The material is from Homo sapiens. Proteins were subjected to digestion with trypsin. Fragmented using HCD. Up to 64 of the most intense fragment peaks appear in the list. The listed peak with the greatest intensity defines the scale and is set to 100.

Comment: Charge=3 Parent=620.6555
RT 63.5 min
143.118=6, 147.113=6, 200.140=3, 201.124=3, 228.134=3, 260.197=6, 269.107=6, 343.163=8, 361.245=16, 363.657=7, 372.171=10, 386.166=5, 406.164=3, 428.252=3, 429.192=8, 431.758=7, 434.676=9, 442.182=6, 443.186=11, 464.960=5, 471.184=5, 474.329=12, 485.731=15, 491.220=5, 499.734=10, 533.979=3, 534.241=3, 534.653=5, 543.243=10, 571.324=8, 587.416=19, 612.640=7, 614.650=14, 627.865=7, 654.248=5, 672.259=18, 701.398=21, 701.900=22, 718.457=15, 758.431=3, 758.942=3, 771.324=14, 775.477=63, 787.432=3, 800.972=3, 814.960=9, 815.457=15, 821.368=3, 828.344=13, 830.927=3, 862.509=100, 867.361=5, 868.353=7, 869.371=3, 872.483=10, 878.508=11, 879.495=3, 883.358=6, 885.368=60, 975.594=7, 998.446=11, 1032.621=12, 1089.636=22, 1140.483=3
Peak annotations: y1 147.113, y2 260.197, y3 361.245, y4 474.329, y5 587.416, y6 718.457, y7 775.477, y8 862.509, y8²⁺ 431.758, y9 975.594, y10 1032.621, y11 1089.636, b3 471.184, b5 672.259, b6 771.324, b6²⁺ 386.166, b7 828.344, b8 885.368, b8²⁺ 443.186, b9 998.446, b9²⁺ 499.734, b10²⁺ 543.243, b5-H2O 654.248, b7-NH3²⁺ 406.164, b8-CH4SO 821.368, b8-H2O 867.361, b8-NH3 868.353, b8-NH3²⁺ 434.676, b9-NH3²⁺ 491.220, b10-H2O²⁺ 534.241, precursor-H2O³⁺ 614.650, int LS 201.124, int GGL 228.134
Peptide call: M(+15.99)HWSNVGGLSGMILTLK (0.98)
Elemental formula: C82H134N22O23S2 | Mass error: +0.7 ppm | Intensity explained: 69% | Bonds covered: 13 of 16 | Protein match: Zinc phosphodiesterase ELAC protein 2 (ELAC2, Q9BQ52) | Location: 113-129 | Species: Homo sapiens | Neutral mass: 1858.945 Da | Residues the ladder does not order: M1-W3, S4-N5